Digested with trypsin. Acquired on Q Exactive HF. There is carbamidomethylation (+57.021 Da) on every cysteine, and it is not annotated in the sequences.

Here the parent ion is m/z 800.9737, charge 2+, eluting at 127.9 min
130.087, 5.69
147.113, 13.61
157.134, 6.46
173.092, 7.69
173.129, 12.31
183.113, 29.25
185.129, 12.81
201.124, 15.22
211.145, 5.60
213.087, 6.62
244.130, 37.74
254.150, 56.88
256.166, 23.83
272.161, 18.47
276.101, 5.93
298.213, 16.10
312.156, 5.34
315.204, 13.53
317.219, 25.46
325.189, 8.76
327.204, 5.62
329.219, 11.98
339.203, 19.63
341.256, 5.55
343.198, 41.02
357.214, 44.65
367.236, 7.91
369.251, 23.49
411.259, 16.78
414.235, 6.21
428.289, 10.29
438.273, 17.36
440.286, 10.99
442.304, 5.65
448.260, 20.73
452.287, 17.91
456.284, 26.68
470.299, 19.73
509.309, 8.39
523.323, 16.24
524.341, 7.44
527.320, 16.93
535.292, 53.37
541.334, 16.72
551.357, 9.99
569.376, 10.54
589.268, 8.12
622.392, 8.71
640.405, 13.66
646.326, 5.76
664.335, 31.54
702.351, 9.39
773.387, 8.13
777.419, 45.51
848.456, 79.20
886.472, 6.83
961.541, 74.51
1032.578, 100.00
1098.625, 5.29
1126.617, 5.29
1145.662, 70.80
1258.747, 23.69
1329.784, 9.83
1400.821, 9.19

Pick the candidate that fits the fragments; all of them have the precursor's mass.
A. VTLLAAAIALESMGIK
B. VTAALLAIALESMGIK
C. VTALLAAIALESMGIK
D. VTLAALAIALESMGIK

VTAALLAIALESMGIK, labeled B. Number of matched b and y ions: 13 for A, 18 for B, 15 for C and 15 for D.

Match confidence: 99%
Peak assignments:
147.113  y1
317.219  y3
448.260  y4
535.292  y5
664.335  y6
777.419  y7
848.456  y8
961.541  y9
1032.578  y10
1145.662  y11
1258.747  y12
1329.784  y13
1400.821  y14
201.124  b2
272.161  b3
343.198  b4
456.284  b5
640.405  b7
130.087  y1-NH3
646.326  y6-H2O
183.113  b2-H2O
254.150  b3-H2O
325.189  b4-H2O
438.273  b5-H2O
551.357  b6-H2O
622.392  b7-H2O
173.129  a2
315.204  a4
428.289  a5
157.134  internal AL-CO
173.092  internal TA
185.129  internal AL
244.130  internal TAA
256.166  internal AAL
276.101  internal SMG
298.213  internal ALL
357.214  internal TAAL
369.251  internal AALL